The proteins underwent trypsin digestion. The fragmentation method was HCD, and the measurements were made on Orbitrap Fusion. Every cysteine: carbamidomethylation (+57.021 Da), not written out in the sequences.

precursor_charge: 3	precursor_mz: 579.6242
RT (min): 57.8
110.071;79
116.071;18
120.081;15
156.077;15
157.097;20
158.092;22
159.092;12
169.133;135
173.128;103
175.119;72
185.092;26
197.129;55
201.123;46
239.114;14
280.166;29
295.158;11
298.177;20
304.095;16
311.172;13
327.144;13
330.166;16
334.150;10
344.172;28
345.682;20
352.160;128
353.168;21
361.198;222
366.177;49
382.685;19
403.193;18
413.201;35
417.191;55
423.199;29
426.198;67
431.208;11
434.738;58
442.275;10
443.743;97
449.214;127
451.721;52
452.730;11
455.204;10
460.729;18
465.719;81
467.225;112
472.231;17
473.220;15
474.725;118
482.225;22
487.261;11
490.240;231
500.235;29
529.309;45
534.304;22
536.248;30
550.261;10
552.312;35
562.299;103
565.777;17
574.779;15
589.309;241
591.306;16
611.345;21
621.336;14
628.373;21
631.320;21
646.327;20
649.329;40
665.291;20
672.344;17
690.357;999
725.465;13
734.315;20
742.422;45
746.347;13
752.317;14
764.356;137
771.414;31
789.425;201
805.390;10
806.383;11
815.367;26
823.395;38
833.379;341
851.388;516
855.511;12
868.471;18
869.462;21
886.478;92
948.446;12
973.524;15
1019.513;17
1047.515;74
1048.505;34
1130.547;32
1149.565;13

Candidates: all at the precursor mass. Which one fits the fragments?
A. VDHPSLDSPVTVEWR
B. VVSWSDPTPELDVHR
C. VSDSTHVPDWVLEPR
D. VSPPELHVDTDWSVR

A
In terms of matched b and y ions, the counts are 23 for A, 1 for B, 2 for C and 1 for D.

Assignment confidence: very strong
Ions assigned:
y_5	690.357
b_8	851.388
b_8-18	833.379
y_4	589.309
y_3	490.240
y_2	361.198
y_6	789.425
b_7	764.356
internal PV-28	169.133
b_3	352.160
b_4	449.214
b_9^2+	474.725
internal SL-28	173.128
y_7^2+	443.743
y_7	886.478
b_9-18^2+	465.719
immonium H	110.071
b_10	1047.515
y_1	175.119
b_8^2+	426.198
y_7-18^2+	434.738
internal PV	197.129
b_8-18^2+	417.191
internal SL	201.123
b_6	649.329
a_8	823.395
internal PSLD	413.201
b_11-18	1130.547
y_6-18	771.414
b_5	536.248
internal PSLDS	500.235
internal PSL-18	280.166
y_2-17	344.172
internal PS	185.092
y_1-17	158.092
b_6-18	631.320
internal PS-28	157.097
internal PSL	298.177
y_5^2+	345.682
b_7^2+	382.685
y_7-18	868.471
b_11-18^2+	565.777
a_10	1019.513
y_3-18	472.231
y_5-18	672.344
internal TVE	330.166
b_11^2+	574.779
a_6	621.336
b_7-18	746.347
b_9	948.446
immonium W	159.092
b_4-18	431.208
y_4^2+	295.158
y_8^2+	487.261
b_3-18	334.150